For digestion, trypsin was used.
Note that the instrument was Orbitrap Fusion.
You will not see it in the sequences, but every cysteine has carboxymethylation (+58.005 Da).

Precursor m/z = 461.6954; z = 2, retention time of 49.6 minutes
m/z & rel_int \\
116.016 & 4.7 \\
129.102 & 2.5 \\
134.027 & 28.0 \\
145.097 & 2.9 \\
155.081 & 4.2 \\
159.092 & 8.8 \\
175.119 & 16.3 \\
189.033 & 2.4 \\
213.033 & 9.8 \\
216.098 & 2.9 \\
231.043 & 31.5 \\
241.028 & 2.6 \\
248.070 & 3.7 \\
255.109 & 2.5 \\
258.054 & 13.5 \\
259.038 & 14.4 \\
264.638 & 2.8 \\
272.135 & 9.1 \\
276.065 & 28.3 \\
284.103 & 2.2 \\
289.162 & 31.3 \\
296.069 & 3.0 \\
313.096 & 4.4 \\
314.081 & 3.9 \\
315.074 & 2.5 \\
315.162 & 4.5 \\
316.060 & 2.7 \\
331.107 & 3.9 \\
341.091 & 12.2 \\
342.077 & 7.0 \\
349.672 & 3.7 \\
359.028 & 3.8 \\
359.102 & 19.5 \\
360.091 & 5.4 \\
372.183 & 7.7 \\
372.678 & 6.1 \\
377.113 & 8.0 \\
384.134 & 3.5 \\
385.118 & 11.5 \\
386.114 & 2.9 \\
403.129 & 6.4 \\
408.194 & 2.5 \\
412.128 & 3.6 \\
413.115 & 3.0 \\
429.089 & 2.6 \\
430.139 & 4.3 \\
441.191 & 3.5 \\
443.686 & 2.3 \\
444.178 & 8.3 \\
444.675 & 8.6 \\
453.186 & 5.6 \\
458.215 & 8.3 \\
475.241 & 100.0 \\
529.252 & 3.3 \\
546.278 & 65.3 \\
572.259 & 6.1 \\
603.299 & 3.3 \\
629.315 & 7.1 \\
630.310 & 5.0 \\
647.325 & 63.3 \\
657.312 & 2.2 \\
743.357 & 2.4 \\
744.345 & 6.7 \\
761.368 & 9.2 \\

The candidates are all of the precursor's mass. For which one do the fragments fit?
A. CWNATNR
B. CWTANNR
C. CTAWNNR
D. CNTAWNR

CNTAWNR, listed as D. Tally of matched b and y ions: 3 for A, 3 for B, 3 for C and 8 for D.

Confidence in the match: almost certain, 99%
Ion assignments: {"475.241": "y3", "546.278": "y4", "647.325": "y5", "289.162": "y2", "276.065": "b2", "134.027": "a1", "359.102": "b3-H2O", "175.119": "y1", "259.038": "b2-NH3", "258.054": "b2-H2O", "761.368": "y6", "272.135": "y2-NH3", "159.092": "imm. W", "458.215": "y3-NH3", "377.113": "b3", "372.183": "y6-H2O 2+", "629.315": "y5-H2O", "744.345": "y6-NH3", "372.678": "y6-NH3 2+", "453.186": "prec-NH3 2+", "315.162": "y5-H2O 2+", "430.139": "b4-H2O", "248.070": "a2", "529.252": "y4-NH3", "216.098": "int. NT", "743.357": "y6-H2O"}